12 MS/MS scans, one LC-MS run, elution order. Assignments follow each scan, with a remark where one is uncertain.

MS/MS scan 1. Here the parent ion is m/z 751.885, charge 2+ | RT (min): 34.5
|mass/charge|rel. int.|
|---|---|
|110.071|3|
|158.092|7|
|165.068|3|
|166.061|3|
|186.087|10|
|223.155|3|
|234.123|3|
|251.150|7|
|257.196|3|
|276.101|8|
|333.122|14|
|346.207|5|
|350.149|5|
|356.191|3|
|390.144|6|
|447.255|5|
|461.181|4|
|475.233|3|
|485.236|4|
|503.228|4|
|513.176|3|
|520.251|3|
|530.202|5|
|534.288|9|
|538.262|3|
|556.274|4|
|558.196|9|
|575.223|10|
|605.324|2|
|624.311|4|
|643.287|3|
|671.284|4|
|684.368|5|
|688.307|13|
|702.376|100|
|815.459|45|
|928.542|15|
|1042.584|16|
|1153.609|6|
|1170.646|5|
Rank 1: (+57.02)-GAM(+15.99)QNIIPASTGAAK
ID confidence: 70%
Fragment ions: a2+ at 158.092, b2+ at 186.087, int. M(+15.99)Q at 276.101, b3+ at 333.122, y4+ at 346.207, int. QNI at 356.191, int. M(+15.99)QN at 390.144, y5+ at 447.255, b4+ at 461.181, int. PASTGA at 485.236, int. M(+15.99)QNI at 503.228, y6+ at 534.288, b5-NH3+ at 558.196, b5+ at 575.223, y7+ at 605.324, b6-CH4SO+ at 624.311, b6-NH3+ at 671.284, y8-H2O+ at 684.368, b6+ at 688.307, y8+ at 702.376, y9+ at 815.459, y10+ at 928.542, y11+ at 1042.584, y12-NH3+ at 1153.609, y12+ at 1170.646

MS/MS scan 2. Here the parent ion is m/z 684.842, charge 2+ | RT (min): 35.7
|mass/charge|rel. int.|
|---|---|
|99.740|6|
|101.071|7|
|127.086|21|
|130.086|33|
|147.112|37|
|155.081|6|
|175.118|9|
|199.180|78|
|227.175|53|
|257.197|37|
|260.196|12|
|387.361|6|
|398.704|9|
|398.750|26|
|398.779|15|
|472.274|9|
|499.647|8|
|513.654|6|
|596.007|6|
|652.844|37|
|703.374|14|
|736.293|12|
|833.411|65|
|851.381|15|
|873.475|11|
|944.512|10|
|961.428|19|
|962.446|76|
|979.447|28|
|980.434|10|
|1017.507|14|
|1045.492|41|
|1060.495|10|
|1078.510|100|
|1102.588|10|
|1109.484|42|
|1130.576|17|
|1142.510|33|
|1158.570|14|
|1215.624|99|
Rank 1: LLVQNQDEM(+15.99)IK with a sodium ion in place of a proton (+21.982 Da); the site is not settled
ID confidence: 90%
Fragment ions: Imm-Q at 101.071, y1-NH3+ at 130.086, y1+ at 147.112, a2+ at 199.180, b2+ at 227.175, y2+ at 260.196, y4-CH4SO+ at 472.274, precursor-CH4SO++ at 652.844, b7+ at 833.411, y7-CH4SO+ at 851.381, b8+ at 962.446, y8-CH4SO+ at 979.447, b9-CH4SO+ at 1045.492, y9-CH4SO+ at 1078.510, b9+ at 1109.484, y9+ at 1142.510, b10-CH4SO+ at 1158.570

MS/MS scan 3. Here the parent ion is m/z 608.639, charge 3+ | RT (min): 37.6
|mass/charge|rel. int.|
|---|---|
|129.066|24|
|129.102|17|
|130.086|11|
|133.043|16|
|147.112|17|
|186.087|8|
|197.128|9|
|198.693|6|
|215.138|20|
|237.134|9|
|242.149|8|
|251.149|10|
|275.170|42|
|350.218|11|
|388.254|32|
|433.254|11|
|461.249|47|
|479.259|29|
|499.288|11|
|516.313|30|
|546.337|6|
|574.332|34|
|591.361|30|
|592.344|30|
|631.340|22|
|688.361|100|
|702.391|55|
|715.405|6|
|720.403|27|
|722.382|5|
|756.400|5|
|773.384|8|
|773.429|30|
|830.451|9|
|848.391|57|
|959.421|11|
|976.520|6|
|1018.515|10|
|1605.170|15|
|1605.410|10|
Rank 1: EIVHIQAGQC(+57.02)GN(+0.98)QIGAK
ID confidence: 98%
PTMs: carbamidomethylation on C10 and deamidation on N12 | Chemical formula: C76H126N24O26S | Calculated mass: 1822.8996 Da | Matched intensity: 86%
Fragment ions: int. AG at 129.066, y1-H2O+ at 129.102, y1-NH3+ at 130.086, Imm-C(cam) at 133.043, y1+ at 147.112, int. GQ at 186.087, a2+ at 215.138, int. VH at 237.134, int. IQ at 242.149, int. HI at 251.149, y3+ at 275.170, int. IVH at 350.218, y4+ at 388.254, b4-H2O+ at 461.249, b4+ at 479.259, y5-NH3+ at 499.288, y5+ at 516.313, b5-H2O+ at 574.332, b5+ at 592.344, y6+ at 631.340, y7+ at 688.361, b6-H2O+ at 702.391, b6+ at 720.403, b7-H2O+ at 773.429, b8-H2O+ at 830.451, y8+ at 848.391, y9-NH3+ at 959.421, b9+ at 976.520

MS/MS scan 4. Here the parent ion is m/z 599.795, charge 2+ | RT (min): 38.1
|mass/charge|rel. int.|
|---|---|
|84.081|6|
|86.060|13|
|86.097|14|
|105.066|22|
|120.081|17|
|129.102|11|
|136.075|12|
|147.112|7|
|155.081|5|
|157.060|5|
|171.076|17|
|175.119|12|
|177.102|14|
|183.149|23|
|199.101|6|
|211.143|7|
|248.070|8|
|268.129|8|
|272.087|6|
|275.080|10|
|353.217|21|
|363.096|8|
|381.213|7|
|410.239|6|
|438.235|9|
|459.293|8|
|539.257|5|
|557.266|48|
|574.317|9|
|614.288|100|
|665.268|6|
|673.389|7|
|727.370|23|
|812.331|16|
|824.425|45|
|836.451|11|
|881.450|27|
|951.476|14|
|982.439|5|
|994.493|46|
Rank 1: GFP(+15.99)GPIGPP(+15.99)GDR
ID confidence: 70%
Fragment ions: Imm-L/I at 86.097, Imm-F at 120.081, int. GP at 155.081, int. P(+15.99)G at 171.076, y1+ at 175.119, a2+ at 177.102, int. PI-CO at 183.149, int. PI at 211.143, int. P(+15.99)GP at 268.129, int. P(+15.99)GPI at 381.213, int. P(+15.99)GPIG at 438.235, y5-H2O+ at 539.257, y5+ at 557.266, y6+ at 614.288, y7+ at 727.370, y8+ at 824.425, y9+ at 881.450, y10+ at 994.493

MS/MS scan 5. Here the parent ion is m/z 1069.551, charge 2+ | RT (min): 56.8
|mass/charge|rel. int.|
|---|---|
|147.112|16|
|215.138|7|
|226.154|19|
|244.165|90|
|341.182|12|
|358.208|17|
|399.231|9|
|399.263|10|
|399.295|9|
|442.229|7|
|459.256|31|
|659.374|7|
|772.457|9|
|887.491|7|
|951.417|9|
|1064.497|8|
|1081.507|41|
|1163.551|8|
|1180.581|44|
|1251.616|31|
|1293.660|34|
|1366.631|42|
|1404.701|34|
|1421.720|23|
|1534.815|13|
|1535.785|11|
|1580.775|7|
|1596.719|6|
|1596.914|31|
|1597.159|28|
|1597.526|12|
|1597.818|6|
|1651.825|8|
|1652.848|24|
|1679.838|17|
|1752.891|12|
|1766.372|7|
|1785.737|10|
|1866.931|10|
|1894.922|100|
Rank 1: LTSSTNIQIVGDDLTVTNPK with a sodium ion in place of a proton (+21.982 Da); the site is not settled
ID confidence: 90%
Fragment ions: y1+ at 147.112, b2+ at 215.138, y2-H2O+ at 226.154, y2+ at 244.165, y3-NH3+ at 341.182, y3+ at 358.208, y4-NH3+ at 442.229, y4+ at 459.256, y6+ at 659.374, y7+ at 772.457, y8+ at 887.491, y10-NH3+ at 1064.497, y10+ at 1081.507, y11-NH3+ at 1163.551, y11+ at 1180.581, b12+ at 1251.616, y12+ at 1293.660, b13+ at 1366.631, y13-NH3+ at 1404.701, y13+ at 1421.720, y14+ at 1534.815, b15+ at 1580.775, b16+ at 1679.838, a18+ at 1866.931, b18+ at 1894.922

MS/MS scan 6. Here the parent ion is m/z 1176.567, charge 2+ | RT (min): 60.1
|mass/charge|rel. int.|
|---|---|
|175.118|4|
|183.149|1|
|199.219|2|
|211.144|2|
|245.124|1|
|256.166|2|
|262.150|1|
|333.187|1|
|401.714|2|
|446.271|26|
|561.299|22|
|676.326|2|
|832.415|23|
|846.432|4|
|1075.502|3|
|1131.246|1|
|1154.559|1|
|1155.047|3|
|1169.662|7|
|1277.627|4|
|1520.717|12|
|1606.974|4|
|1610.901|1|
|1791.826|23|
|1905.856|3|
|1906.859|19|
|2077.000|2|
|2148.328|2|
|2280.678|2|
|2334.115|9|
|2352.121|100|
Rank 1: GVVPLAGTDNETTTQGLDDLASR with a sodium ion in place of a proton (+21.982 Da); the site is not settled
ID confidence: 40%
Fragment ions: y1+ at 175.118, int. PL-CO at 183.149, int. PL at 211.144, y2-NH3+ at 245.124, b3+ at 256.166, y2+ at 262.150, y3+ at 333.187, y4+ at 446.271, y5+ at 561.299, y6+ at 676.326, b9+ at 832.415, y8+ at 846.432, b11+ at 1075.502, y12+ at 1277.627, y14+ at 1520.717, b18+ at 1791.826, b19+ at 1906.859, precursor+ at 2352.121

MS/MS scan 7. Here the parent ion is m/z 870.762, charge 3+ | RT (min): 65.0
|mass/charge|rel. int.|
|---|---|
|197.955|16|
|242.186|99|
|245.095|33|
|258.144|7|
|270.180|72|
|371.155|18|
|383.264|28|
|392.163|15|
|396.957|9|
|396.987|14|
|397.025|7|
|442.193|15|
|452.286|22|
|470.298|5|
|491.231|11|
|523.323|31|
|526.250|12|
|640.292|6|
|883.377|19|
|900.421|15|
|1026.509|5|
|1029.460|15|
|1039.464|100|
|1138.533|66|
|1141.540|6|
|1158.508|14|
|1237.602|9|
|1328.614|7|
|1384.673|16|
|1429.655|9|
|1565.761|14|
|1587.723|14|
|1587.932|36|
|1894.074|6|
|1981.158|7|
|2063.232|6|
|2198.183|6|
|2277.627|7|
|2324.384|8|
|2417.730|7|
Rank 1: (+57.02)-VIISAPSADAPM(+15.99)FVVGVNENSYEK
ID confidence: 20%
Runners-up: (+57.02)-VIISAPSADAP(+15.99)MFVVGVNENSYEK (prob. 10%); (+57.02)-VIISAP(+15.99)SADAPMFVVGVNENSYEK (prob. 10%)
Localization is not certain.
Fragment ions (first sequence): a2+ at 242.186, int. PM(+15.99) at 245.095, y2-H2O+ at 258.144, b2+ at 270.180, int. PSAD at 371.155, b3+ at 383.264, int. PM(+15.99)F at 392.163, y7++ at 442.193, b4-H2O+ at 452.286, b4+ at 470.298, int. PM(+15.99)FV at 491.231, b5-H2O+ at 523.323, y4+ at 526.250, y5+ at 640.292, y7+ at 883.377, y9+ at 1039.464, y10+ at 1138.533, y11+ at 1237.602, y12+ at 1384.673

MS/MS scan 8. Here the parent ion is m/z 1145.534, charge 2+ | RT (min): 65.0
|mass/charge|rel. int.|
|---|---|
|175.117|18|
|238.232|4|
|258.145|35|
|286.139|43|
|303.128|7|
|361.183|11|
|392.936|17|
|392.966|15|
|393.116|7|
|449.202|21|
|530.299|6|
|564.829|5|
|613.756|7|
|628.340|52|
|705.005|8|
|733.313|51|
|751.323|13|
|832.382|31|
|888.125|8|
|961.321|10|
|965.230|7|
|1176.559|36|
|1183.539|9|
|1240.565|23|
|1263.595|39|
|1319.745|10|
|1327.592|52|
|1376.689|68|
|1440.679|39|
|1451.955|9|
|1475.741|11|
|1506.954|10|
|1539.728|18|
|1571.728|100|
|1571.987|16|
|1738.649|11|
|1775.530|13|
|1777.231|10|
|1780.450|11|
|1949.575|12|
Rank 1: (+57.02)-DLYSNTVLSGGSTM(+15.99)YPGIADR
ID confidence: 65%
Fragment ions: y1+ at 175.117, a2+ at 258.145, b2+ at 286.139, int. SNT at 303.128, y3+ at 361.183, b3+ at 449.202, y6+ at 628.340, b6-H2O+ at 733.313, b6+ at 751.323, b7-H2O+ at 832.382, y12-CH4SO+ at 1176.559, y11+ at 1183.539, y12+ at 1240.565, y13-CH4SO+ at 1263.595, y13+ at 1327.592, y14+ at 1440.679, y15-CH4SO+ at 1475.741

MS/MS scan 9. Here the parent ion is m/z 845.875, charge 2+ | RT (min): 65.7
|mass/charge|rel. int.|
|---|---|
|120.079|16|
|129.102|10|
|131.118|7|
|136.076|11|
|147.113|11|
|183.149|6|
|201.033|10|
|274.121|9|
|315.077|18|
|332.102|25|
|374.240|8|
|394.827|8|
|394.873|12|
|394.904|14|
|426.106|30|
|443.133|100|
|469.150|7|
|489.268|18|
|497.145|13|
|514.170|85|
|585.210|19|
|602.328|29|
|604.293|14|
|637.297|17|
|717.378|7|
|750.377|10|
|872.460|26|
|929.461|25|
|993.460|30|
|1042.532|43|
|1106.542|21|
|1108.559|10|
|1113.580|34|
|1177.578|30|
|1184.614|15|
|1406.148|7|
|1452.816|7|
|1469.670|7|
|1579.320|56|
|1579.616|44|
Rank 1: C(+39.99)GNQAALM(+15.99)ELDDNLK
ID confidence: 75%
Fragment ions: y1-H2O+ at 129.102, y1+ at 147.113, b2+ at 201.033, b3+ at 315.077, y3+ at 374.240, b4-NH3+ at 426.106, b4+ at 443.133, y4+ at 489.268, b5-NH3+ at 497.145, b5+ at 514.170, b6+ at 585.210, y5+ at 604.293, y6+ at 717.378, y8-CH4SO+ at 929.461, y8+ at 993.460, y9+ at 1106.542, y10-CH4SO+ at 1113.580, y10+ at 1177.578, y11-CH4SO+ at 1184.614

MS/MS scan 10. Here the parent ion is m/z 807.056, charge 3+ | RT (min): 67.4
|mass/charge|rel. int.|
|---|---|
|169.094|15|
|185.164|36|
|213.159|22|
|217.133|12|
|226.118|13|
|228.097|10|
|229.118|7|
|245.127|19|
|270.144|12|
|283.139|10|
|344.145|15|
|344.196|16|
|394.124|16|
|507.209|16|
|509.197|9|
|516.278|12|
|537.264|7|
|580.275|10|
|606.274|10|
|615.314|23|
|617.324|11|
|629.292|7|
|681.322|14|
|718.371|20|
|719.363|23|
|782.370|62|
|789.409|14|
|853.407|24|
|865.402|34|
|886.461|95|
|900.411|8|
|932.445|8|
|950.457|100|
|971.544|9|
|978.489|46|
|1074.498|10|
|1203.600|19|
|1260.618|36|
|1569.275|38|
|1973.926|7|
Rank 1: VLYDDLIEYADGTPATTSQM(+15.99)AK isolated at M+1
ID confidence: 90%
PTMs: oxidation on M20 | Chemical formula: C105H164N24O39S | Calculated mass: 2417.1308 Da | Matched intensity: 59%
Fragment ions: a2+ at 185.164, b2+ at 213.159, int. TPA at 270.144, int. DDL at 344.145, int. YDD at 394.124, int. LYDD at 507.209, y5-CH4SO+ at 516.278, y5+ at 580.275, b5+ at 606.274, y6-CH4SO+ at 617.324, y6+ at 681.322, y7-CH4SO+ at 718.371, b6+ at 719.363, y7+ at 782.370, y8-CH4SO+ at 789.409, y8+ at 853.407, y9-CH4SO+ at 886.461, y9-H2O+ at 932.445, y9+ at 950.457

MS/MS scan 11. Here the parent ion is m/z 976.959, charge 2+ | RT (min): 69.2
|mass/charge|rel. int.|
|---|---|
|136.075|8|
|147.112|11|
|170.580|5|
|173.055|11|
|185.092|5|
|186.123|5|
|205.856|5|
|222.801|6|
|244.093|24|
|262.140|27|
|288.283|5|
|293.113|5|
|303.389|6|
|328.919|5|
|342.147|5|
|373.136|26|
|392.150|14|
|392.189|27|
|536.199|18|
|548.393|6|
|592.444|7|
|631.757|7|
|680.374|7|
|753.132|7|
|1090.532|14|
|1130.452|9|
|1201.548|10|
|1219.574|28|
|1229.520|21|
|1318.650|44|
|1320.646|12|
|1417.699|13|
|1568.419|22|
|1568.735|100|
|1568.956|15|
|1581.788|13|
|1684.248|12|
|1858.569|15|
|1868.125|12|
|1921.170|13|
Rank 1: DGAEYVVESTGVFTTIDK with a sodium ion in place of a proton (+21.982 Da); the site is not settled
ID confidence: 90%
Fragment ions: Imm-Y at 136.075, y1+ at 147.112, b2+ at 173.055, b3+ at 244.093, y2+ at 262.140, int. EY at 293.113, b4+ at 373.136, b5+ at 536.199, b11+ at 1130.452, y11-H2O+ at 1201.548, y11+ at 1219.574, b12+ at 1229.520, y12+ at 1318.650, y13+ at 1417.699

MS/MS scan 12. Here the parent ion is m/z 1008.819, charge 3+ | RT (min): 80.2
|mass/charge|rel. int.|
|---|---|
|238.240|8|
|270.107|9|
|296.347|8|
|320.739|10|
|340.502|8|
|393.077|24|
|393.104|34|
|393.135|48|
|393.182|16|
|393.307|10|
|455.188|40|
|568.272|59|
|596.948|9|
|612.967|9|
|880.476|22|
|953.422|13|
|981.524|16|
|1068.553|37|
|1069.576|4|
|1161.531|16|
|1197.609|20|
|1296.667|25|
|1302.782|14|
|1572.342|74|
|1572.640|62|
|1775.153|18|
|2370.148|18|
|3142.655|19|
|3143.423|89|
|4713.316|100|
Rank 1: (+57.02)-DPANIPWDKDGAEYVVESTGVFTTIDK
ID confidence: 40%
Fragment ions: b2+ at 270.107, b4+ at 455.188, b5+ at 568.272, y8+ at 880.476, y9+ at 981.524, y10+ at 1068.553, y11+ at 1197.609, y12+ at 1296.667

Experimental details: Sampled organism(s): Schistosoma mansoni. Sample details: material: esophageal fragment of adult worm; time: adult, 45 days after mouse infection. Enzyme: trypsin. For these measurements the instrument was Q Exactive HF.